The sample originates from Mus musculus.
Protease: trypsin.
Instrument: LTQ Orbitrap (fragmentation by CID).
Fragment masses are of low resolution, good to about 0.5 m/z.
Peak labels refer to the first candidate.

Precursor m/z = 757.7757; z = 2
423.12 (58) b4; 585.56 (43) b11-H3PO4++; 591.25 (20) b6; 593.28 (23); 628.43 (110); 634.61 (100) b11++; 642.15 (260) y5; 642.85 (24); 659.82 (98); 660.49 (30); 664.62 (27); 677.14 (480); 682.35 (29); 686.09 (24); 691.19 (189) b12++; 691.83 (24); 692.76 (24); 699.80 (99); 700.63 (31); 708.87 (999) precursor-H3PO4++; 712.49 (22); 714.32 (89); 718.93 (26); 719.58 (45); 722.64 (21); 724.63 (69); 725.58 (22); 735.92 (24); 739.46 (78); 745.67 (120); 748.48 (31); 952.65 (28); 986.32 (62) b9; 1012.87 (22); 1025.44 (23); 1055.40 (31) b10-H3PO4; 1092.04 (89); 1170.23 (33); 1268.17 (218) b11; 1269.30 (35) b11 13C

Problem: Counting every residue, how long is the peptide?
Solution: Length: 13 residues.

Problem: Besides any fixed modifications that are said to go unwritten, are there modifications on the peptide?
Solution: Yes, list phosphorylation on S7 and phosphorylation on S10.

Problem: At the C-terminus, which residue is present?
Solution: D, aspartate.

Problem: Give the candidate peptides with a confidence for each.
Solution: VHGEPAS[Phospho]DLS[Phospho]DID
Certainty: 99%
Could also be: nothing close

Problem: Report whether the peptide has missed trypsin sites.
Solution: There are none.

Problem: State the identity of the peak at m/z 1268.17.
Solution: m/z 1268.17 = b11; the first 11 residues (VHGEPASDLSD), charge 1+.

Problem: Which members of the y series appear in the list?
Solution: y5.